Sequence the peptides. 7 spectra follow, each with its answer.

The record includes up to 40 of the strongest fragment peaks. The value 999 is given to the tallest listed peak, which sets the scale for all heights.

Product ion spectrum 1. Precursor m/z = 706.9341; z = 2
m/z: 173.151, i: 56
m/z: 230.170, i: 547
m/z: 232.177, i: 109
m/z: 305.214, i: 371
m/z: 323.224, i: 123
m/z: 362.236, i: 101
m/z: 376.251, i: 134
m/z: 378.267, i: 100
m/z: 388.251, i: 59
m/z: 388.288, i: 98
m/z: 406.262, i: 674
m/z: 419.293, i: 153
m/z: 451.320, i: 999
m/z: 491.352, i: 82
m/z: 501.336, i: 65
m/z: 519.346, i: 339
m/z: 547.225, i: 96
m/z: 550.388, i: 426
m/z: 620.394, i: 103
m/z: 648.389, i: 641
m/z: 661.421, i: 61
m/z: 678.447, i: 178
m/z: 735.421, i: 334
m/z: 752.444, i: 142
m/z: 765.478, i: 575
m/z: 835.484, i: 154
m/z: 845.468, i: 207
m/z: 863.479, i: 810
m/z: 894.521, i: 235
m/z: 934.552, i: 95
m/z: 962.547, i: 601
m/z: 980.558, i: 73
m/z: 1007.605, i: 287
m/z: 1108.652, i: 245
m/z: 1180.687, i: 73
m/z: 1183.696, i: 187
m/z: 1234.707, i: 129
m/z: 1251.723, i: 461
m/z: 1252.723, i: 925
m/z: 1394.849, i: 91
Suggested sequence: [+304.2071]-TLESQVK[+304.2071] [99%]
Elemental formula: C50[13C]14H111N11[15N]4O19
Share of listed intensity explained: 66%
Matched peaks:
m/z: 173.151, i: 56, ann: ?
m/z: 230.170, i: 547, ann: ?
m/z: 232.177, i: 109, ann: ?
m/z: 305.214, i: 371, ann: tag ion
m/z: 323.224, i: 123, ann: ?
m/z: 362.236, i: 101, ann: ?
m/z: 376.251, i: 134, ann: ?
m/z: 378.267, i: 100, ann: a1
m/z: 388.251, i: 59, ann: ?
m/z: 388.288, i: 98, ann: ?
m/z: 406.262, i: 674, ann: b1
m/z: 419.293, i: 153, ann: ?
m/z: 451.320, i: 999, ann: y1
m/z: 491.352, i: 82, ann: a2
m/z: 501.336, i: 65, ann: b2-H2O
m/z: 519.346, i: 339, ann: b2
m/z: 547.225, i: 96, ann: ?
m/z: 550.388, i: 426, ann: y2
m/z: 620.394, i: 103, ann: a3
m/z: 648.389, i: 641, ann: b3
m/z: 661.421, i: 61, ann: y3-NH3
m/z: 678.447, i: 178, ann: y3
m/z: 735.421, i: 334, ann: b4
m/z: 752.444, i: 142, ann: ?
m/z: 765.478, i: 575, ann: y4
m/z: 835.484, i: 154, ann: a5
m/z: 845.468, i: 207, ann: b5-H2O
m/z: 863.479, i: 810, ann: b5
m/z: 894.521, i: 235, ann: y5
m/z: 934.552, i: 95, ann: a6
m/z: 962.547, i: 601, ann: b6
m/z: 980.558, i: 73, ann: ?
m/z: 1007.605, i: 287, ann: y6
m/z: 1108.652, i: 245, ann: ?
m/z: 1180.687, i: 73, ann: ?
m/z: 1183.696, i: 187, ann: ?
m/z: 1234.707, i: 129, ann: ?
m/z: 1251.723, i: 461, ann: ?
m/z: 1252.723, i: 925, ann: ?
m/z: 1394.849, i: 91, ann: ?

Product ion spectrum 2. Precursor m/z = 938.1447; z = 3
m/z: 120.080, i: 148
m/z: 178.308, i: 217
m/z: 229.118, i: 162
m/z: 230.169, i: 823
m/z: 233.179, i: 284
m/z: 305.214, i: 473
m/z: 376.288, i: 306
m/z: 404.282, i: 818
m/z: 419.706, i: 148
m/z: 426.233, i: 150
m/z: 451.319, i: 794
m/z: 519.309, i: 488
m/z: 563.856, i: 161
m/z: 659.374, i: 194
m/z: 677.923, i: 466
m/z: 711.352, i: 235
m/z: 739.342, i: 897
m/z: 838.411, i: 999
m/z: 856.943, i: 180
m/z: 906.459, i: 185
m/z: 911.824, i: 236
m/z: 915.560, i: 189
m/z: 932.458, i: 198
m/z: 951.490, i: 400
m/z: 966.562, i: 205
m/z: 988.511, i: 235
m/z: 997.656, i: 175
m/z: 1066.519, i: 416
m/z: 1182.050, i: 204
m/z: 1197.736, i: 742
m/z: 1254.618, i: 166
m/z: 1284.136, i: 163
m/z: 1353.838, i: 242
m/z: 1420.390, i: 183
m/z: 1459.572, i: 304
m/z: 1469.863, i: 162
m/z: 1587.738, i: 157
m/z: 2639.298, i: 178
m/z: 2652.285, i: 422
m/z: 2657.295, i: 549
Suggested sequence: [+304.2071]-VDC[+45.9877]AVLDC[+45.9877]EDGVAENK[+304.2071]K[+304.2071] [90%]
Taxon: Mus musculus
Matched peaks:
m/z: 120.080, i: 148, ann: ?
m/z: 178.308, i: 217, ann: ?
m/z: 229.118, i: 162, ann: int(LD)
m/z: 230.169, i: 823, ann: ?
m/z: 233.179, i: 284, ann: ?
m/z: 305.214, i: 473, ann: tag ion
m/z: 376.288, i: 306, ann: a1
m/z: 404.282, i: 818, ann: b1
m/z: 419.706, i: 148, ann: ?
m/z: 426.233, i: 150, ann: ?
m/z: 451.319, i: 794, ann: y1
m/z: 519.309, i: 488, ann: b2
m/z: 563.856, i: 161, ann: y4 2+
m/z: 659.374, i: 194, ann: ?
m/z: 677.923, i: 466, ann: ?
m/z: 711.352, i: 235, ann: a4
m/z: 739.342, i: 897, ann: b4
m/z: 838.411, i: 999, ann: b5
m/z: 856.943, i: 180, ann: ?
m/z: 906.459, i: 185, ann: ?
m/z: 911.824, i: 236, ann: ?
m/z: 915.560, i: 189, ann: ?
m/z: 932.458, i: 198, ann: precursor-NH3 3+
m/z: 951.490, i: 400, ann: b6
m/z: 966.562, i: 205, ann: ?
m/z: 988.511, i: 235, ann: ?
m/z: 997.656, i: 175, ann: y3
m/z: 1066.519, i: 416, ann: b7
m/z: 1182.050, i: 204, ann: ?
m/z: 1197.736, i: 742, ann: y5
m/z: 1254.618, i: 166, ann: ?
m/z: 1284.136, i: 163, ann: ?
m/z: 1353.838, i: 242, ann: y7
m/z: 1420.390, i: 183, ann: ?
m/z: 1459.572, i: 304, ann: b10
m/z: 1469.863, i: 162, ann: ?
m/z: 1587.738, i: 157, ann: ?
m/z: 2639.298, i: 178, ann: ?
m/z: 2652.285, i: 422, ann: ?
m/z: 2657.295, i: 549, ann: ?

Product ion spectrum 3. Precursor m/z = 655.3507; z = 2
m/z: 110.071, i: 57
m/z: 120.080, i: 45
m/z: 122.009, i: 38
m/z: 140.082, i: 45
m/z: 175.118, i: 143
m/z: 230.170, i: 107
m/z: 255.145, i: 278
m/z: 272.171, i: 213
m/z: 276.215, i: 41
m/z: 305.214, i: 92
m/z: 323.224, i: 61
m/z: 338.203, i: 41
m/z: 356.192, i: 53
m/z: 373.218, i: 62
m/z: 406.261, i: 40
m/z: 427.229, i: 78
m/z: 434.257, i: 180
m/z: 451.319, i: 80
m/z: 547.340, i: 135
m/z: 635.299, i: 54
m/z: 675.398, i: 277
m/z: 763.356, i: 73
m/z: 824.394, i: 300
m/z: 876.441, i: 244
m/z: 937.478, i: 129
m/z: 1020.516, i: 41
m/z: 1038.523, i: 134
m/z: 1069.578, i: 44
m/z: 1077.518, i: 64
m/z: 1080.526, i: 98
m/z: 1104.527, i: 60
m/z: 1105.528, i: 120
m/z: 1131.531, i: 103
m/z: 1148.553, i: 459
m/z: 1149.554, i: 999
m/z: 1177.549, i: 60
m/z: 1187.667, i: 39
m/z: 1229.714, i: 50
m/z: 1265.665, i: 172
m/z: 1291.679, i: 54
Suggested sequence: [+304.2071]-ELQC[+45.9877]LTPR [90%]
Taxon: Mus musculus
Matched peaks:
m/z: 110.071, i: 57, ann: ?
m/z: 120.080, i: 45, ann: ?
m/z: 122.009, i: 38, ann: ?
m/z: 140.082, i: 45, ann: ?
m/z: 175.118, i: 143, ann: y1
m/z: 230.170, i: 107, ann: ?
m/z: 255.145, i: 278, ann: y2-NH3
m/z: 272.171, i: 213, ann: y2
m/z: 276.215, i: 41, ann: ?
m/z: 305.214, i: 92, ann: tag ion
m/z: 323.224, i: 61, ann: ?
m/z: 338.203, i: 41, ann: ?
m/z: 356.192, i: 53, ann: y3-NH3
m/z: 373.218, i: 62, ann: y3
m/z: 406.261, i: 40, ann: a1
m/z: 427.229, i: 78, ann: ?
m/z: 434.257, i: 180, ann: b1
m/z: 451.319, i: 80, ann: ?
m/z: 547.340, i: 135, ann: b2
m/z: 635.299, i: 54, ann: y5
m/z: 675.398, i: 277, ann: b3
m/z: 763.356, i: 73, ann: y6
m/z: 824.394, i: 300, ann: b4
m/z: 876.441, i: 244, ann: y7
m/z: 937.478, i: 129, ann: b5
m/z: 1020.516, i: 41, ann: b6-H2O
m/z: 1038.523, i: 134, ann: b6
m/z: 1069.578, i: 44, ann: ?
m/z: 1077.518, i: 64, ann: ?
m/z: 1080.526, i: 98, ann: ?
m/z: 1104.527, i: 60, ann: ?
m/z: 1105.528, i: 120, ann: ?
m/z: 1131.531, i: 103, ann: ?
m/z: 1148.553, i: 459, ann: ?
m/z: 1149.554, i: 999, ann: ?
m/z: 1177.549, i: 60, ann: ?
m/z: 1187.667, i: 39, ann: ?
m/z: 1229.714, i: 50, ann: ?
m/z: 1265.665, i: 172, ann: ?
m/z: 1291.679, i: 54, ann: ?

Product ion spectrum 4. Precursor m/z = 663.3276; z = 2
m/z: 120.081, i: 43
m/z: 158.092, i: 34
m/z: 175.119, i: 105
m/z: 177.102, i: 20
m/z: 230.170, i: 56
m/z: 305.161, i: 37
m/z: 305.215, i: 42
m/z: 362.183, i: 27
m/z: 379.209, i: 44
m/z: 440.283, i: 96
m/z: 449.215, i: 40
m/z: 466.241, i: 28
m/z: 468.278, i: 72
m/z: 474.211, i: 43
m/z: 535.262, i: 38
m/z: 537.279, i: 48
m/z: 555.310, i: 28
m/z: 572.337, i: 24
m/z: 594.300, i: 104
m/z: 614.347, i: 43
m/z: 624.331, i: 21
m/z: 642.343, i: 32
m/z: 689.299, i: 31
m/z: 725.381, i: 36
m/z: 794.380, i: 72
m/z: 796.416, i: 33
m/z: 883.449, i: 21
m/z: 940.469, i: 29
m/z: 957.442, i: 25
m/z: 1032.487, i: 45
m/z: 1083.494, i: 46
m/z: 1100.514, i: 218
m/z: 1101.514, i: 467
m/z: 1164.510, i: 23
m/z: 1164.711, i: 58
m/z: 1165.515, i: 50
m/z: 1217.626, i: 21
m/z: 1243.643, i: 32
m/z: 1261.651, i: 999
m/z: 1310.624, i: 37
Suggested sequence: [+304.2071]-YSSM[+15.9949]ASGFR [99%]
Elemental formula: C51[13C]7H89N13[15N]2O18S
Share of listed intensity explained: 28%
Taxon: Mus musculus
Matched peaks:
m/z: 120.081, i: 43, ann: immonium F
m/z: 158.092, i: 34, ann: y1-NH3
m/z: 175.119, i: 105, ann: y1
m/z: 177.102, i: 20, ann: ?
m/z: 230.170, i: 56, ann: ?
m/z: 305.161, i: 37, ann: y2-NH3
m/z: 305.215, i: 42, ann: tag ion
m/z: 362.183, i: 27, ann: y3-NH3
m/z: 379.209, i: 44, ann: y3
m/z: 440.283, i: 96, ann: a1
m/z: 449.215, i: 40, ann: y4-NH3
m/z: 466.241, i: 28, ann: y4
m/z: 468.278, i: 72, ann: b1
m/z: 474.211, i: 43, ann: ?
m/z: 535.262, i: 38, ann: ?
m/z: 537.279, i: 48, ann: y5
m/z: 555.310, i: 28, ann: b2
m/z: 572.337, i: 24, ann: ?
m/z: 594.300, i: 104, ann: ?
m/z: 614.347, i: 43, ann: a3
m/z: 624.331, i: 21, ann: b3-H2O
m/z: 642.343, i: 32, ann: b3
m/z: 689.299, i: 31, ann: ?
m/z: 725.381, i: 36, ann: b4-CH4SO
m/z: 794.380, i: 72, ann: y8-CH4SO
m/z: 796.416, i: 33, ann: b5-CH4SO
m/z: 883.449, i: 21, ann: b6-CH4SO
m/z: 940.469, i: 29, ann: b7-CH4SO
m/z: 957.442, i: 25, ann: ?
m/z: 1032.487, i: 45, ann: ?
m/z: 1083.494, i: 46, ann: ?
m/z: 1100.514, i: 218, ann: ?
m/z: 1101.514, i: 467, ann: ?
m/z: 1164.510, i: 23, ann: ?
m/z: 1164.711, i: 58, ann: ?
m/z: 1165.515, i: 50, ann: ?
m/z: 1217.626, i: 21, ann: ?
m/z: 1243.643, i: 32, ann: ?
m/z: 1261.651, i: 999, ann: ?
m/z: 1310.624, i: 37, ann: ?

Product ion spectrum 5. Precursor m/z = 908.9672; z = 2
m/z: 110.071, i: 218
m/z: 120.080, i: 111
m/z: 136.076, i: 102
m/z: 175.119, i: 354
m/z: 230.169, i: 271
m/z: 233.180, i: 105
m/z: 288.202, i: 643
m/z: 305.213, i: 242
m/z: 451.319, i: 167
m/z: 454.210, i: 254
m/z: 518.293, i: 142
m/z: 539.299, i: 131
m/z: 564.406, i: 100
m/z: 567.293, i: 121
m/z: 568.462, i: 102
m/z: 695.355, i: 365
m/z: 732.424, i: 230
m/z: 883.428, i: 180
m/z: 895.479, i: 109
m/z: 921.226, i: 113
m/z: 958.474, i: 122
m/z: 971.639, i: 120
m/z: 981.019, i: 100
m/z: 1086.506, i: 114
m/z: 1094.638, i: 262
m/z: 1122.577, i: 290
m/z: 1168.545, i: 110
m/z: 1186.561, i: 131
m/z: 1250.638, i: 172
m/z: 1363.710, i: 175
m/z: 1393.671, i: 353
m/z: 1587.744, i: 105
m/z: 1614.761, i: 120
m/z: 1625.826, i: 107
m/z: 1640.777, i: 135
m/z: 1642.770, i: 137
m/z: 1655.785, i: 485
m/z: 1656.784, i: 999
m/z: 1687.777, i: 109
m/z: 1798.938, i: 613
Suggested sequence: [+304.2071]-C[+45.9877]LQFNETLTELR [90%]
Taxon: Mus musculus
Matched peaks:
m/z: 110.071, i: 218, ann: ?
m/z: 120.080, i: 111, ann: immonium F
m/z: 136.076, i: 102, ann: ?
m/z: 175.119, i: 354, ann: y1
m/z: 230.169, i: 271, ann: ?
m/z: 233.180, i: 105, ann: ?
m/z: 288.202, i: 643, ann: y2
m/z: 305.213, i: 242, ann: tag ion
m/z: 451.319, i: 167, ann: ?
m/z: 454.210, i: 254, ann: b1
m/z: 518.293, i: 142, ann: y4
m/z: 539.299, i: 131, ann: a2
m/z: 564.406, i: 100, ann: ?
m/z: 567.293, i: 121, ann: b2
m/z: 568.462, i: 102, ann: ?
m/z: 695.355, i: 365, ann: b3
m/z: 732.424, i: 230, ann: y6
m/z: 883.428, i: 180, ann: ?
m/z: 895.479, i: 109, ann: ?
m/z: 921.226, i: 113, ann: ?
m/z: 958.474, i: 122, ann: y8-NH3
m/z: 971.639, i: 120, ann: ?
m/z: 981.019, i: 100, ann: ?
m/z: 1086.506, i: 114, ann: ?
m/z: 1094.638, i: 262, ann: ?
m/z: 1122.577, i: 290, ann: y9
m/z: 1168.545, i: 110, ann: b7-H2O
m/z: 1186.561, i: 131, ann: b7
m/z: 1250.638, i: 172, ann: y10
m/z: 1363.710, i: 175, ann: y11
m/z: 1393.671, i: 353, ann: ?
m/z: 1587.744, i: 105, ann: ?
m/z: 1614.761, i: 120, ann: ?
m/z: 1625.826, i: 107, ann: ?
m/z: 1640.777, i: 135, ann: ?
m/z: 1642.770, i: 137, ann: ?
m/z: 1655.785, i: 485, ann: ?
m/z: 1656.784, i: 999, ann: ?
m/z: 1687.777, i: 109, ann: ?
m/z: 1798.938, i: 613, ann: ?

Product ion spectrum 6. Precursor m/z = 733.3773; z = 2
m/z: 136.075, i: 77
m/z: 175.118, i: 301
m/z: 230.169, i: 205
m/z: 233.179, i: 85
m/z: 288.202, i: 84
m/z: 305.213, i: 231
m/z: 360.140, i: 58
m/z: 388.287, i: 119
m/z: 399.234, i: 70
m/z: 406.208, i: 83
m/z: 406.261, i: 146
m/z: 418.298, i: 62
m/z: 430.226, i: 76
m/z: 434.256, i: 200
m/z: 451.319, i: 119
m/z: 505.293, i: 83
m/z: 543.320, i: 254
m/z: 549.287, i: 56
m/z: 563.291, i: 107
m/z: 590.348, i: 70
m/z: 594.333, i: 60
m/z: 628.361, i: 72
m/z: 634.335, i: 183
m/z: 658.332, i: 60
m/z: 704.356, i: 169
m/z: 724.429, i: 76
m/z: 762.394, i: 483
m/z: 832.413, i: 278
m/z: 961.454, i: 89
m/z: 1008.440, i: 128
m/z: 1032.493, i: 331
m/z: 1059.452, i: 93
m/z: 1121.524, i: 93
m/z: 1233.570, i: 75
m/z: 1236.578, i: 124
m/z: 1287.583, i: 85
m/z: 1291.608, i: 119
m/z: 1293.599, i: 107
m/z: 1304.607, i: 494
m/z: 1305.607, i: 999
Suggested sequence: [+304.2071]-EAEQPC[+45.9877]LVAR [90%]
Taxon: Mus musculus
Matched peaks:
m/z: 136.075, i: 77, ann: ?
m/z: 175.118, i: 301, ann: y1
m/z: 230.169, i: 205, ann: ?
m/z: 233.179, i: 85, ann: ?
m/z: 288.202, i: 84, ann: ?
m/z: 305.213, i: 231, ann: tag ion
m/z: 360.140, i: 58, ann: int(PC[+45.9877]L)
m/z: 388.287, i: 119, ann: ?
m/z: 399.234, i: 70, ann: ?
m/z: 406.208, i: 83, ann: ?
m/z: 406.261, i: 146, ann: a1
m/z: 418.298, i: 62, ann: ?
m/z: 430.226, i: 76, ann: ?
m/z: 434.256, i: 200, ann: b1
m/z: 451.319, i: 119, ann: ?
m/z: 505.293, i: 83, ann: b2
m/z: 543.320, i: 254, ann: ?
m/z: 549.287, i: 56, ann: ?
m/z: 563.291, i: 107, ann: ?
m/z: 590.348, i: 70, ann: ?
m/z: 594.333, i: 60, ann: ?
m/z: 628.361, i: 72, ann: ?
m/z: 634.335, i: 183, ann: b3
m/z: 658.332, i: 60, ann: ?
m/z: 704.356, i: 169, ann: y6
m/z: 724.429, i: 76, ann: ?
m/z: 762.394, i: 483, ann: b4
m/z: 832.413, i: 278, ann: y7
m/z: 961.454, i: 89, ann: y8
m/z: 1008.440, i: 128, ann: b6
m/z: 1032.493, i: 331, ann: y9
m/z: 1059.452, i: 93, ann: ?
m/z: 1121.524, i: 93, ann: b7
m/z: 1233.570, i: 75, ann: ?
m/z: 1236.578, i: 124, ann: ?
m/z: 1287.583, i: 85, ann: ?
m/z: 1291.608, i: 119, ann: ?
m/z: 1293.599, i: 107, ann: ?
m/z: 1304.607, i: 494, ann: ?
m/z: 1305.607, i: 999, ann: ?

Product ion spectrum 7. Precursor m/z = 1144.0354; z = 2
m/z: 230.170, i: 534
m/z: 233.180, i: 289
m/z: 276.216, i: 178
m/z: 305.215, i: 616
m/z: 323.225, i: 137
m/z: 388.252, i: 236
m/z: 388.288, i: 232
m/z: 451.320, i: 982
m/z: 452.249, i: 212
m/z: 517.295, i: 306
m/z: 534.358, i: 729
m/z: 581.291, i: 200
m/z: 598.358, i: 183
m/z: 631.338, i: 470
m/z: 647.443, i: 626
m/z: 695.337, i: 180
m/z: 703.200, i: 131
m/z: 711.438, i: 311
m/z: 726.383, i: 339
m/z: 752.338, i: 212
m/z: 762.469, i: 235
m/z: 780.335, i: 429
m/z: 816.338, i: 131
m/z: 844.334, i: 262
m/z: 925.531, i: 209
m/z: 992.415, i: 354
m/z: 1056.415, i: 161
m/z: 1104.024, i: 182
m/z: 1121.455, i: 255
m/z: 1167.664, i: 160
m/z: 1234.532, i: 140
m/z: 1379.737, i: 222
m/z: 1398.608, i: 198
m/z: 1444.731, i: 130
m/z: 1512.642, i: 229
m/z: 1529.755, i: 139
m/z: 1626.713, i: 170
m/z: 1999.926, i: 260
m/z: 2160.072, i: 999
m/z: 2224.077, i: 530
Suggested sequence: [+304.2071]-M[+15.9949]ENC[+45.9877]PDELYDIM[+15.9949]K[+304.2071] [90%]
Taxon: Mus musculus
Matched peaks:
m/z: 230.170, i: 534, ann: ?
m/z: 233.180, i: 289, ann: ?
m/z: 276.216, i: 178, ann: ?
m/z: 305.215, i: 616, ann: tag ion
m/z: 323.225, i: 137, ann: ?
m/z: 388.252, i: 236, ann: ?
m/z: 388.288, i: 232, ann: ?
m/z: 451.320, i: 982, ann: y1
m/z: 452.249, i: 212, ann: b1
m/z: 517.295, i: 306, ann: b2-CH4SO
m/z: 534.358, i: 729, ann: y2-CH4SO
m/z: 581.291, i: 200, ann: b2
m/z: 598.358, i: 183, ann: y2
m/z: 631.338, i: 470, ann: b3-CH4SO
m/z: 647.443, i: 626, ann: y3-CH4SO
m/z: 695.337, i: 180, ann: b3
m/z: 703.200, i: 131, ann: ?
m/z: 711.438, i: 311, ann: y3
m/z: 726.383, i: 339, ann: ?
m/z: 752.338, i: 212, ann: ?
m/z: 762.469, i: 235, ann: y4-CH4SO
m/z: 780.335, i: 429, ann: b4-CH4SO
m/z: 816.338, i: 131, ann: a4
m/z: 844.334, i: 262, ann: b4
m/z: 925.531, i: 209, ann: y5-CH4SO
m/z: 992.415, i: 354, ann: b6-CH4SO
m/z: 1056.415, i: 161, ann: b6
m/z: 1104.024, i: 182, ann: ?
m/z: 1121.455, i: 255, ann: b7-CH4SO
m/z: 1167.664, i: 160, ann: y7-CH4SO
m/z: 1234.532, i: 140, ann: ?
m/z: 1379.737, i: 222, ann: y9-CH4SO
m/z: 1398.608, i: 198, ann: ?
m/z: 1444.731, i: 130, ann: ?
m/z: 1512.642, i: 229, ann: b10-CH4SO
m/z: 1529.755, i: 139, ann: ?
m/z: 1626.713, i: 170, ann: ?
m/z: 1999.926, i: 260, ann: ?
m/z: 2160.072, i: 999, ann: ?
m/z: 2224.077, i: 530, ann: ?

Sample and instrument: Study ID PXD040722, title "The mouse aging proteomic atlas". Organism(s): Mus musculus. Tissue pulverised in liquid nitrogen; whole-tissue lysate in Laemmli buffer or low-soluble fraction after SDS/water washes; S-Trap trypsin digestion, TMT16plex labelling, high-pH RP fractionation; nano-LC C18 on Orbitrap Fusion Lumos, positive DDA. Enzymatic digestion was performed using trypsin. Instrument | Orbitrap Fusion Lumos.